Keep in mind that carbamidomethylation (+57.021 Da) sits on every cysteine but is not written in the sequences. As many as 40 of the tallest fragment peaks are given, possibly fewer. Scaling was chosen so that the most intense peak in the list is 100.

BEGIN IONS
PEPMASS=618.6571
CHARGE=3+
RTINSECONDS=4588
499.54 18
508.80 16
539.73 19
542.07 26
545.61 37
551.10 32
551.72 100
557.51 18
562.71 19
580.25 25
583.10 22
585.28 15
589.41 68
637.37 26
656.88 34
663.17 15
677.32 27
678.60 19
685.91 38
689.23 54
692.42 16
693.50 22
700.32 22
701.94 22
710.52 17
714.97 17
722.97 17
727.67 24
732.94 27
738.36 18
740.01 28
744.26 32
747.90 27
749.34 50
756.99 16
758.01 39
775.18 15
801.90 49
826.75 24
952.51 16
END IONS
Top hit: DHFYNPKLTTPSLHIA
Match confidence: 99%
Elemental formula: C86H128N22O24 | Theoretical neutral mass: 1852.9472 Da | Matched intensity: 24% | Cleavages seen: 7 of 15 | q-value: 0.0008 | Source protein: Dihydrofolate reductase (dfr1, P36591) | Protein's organism: Schizosaccharomyces pombe | Neutral mass: 1852.949 Da | Cleavage: one end was not made by the enzyme
Assignments: 589.41 [y11^2]; 637.37 [y6]; 677.32 [b5]; 738.36 [y7]; 758.01 [b13^2]; 801.90 [y14^2]; 826.75 [b14^2]; 952.51 [y9]

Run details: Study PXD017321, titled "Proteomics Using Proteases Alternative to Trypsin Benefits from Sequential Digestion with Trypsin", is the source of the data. The sample is from Schizosaccharomyces pombe OY26. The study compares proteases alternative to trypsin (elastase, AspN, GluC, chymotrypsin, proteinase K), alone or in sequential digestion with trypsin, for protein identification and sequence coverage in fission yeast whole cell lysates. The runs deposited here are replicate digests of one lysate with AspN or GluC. Sample conditions: strain: oy26; material: whole cell lysate; extract: in-gel digest with AspN. Digest: Asp-N. MS instrument: LTQ Orbitrap Elite | fragmentation: CID. Fragment masses are of low resolution, good to about 0.5 m/z.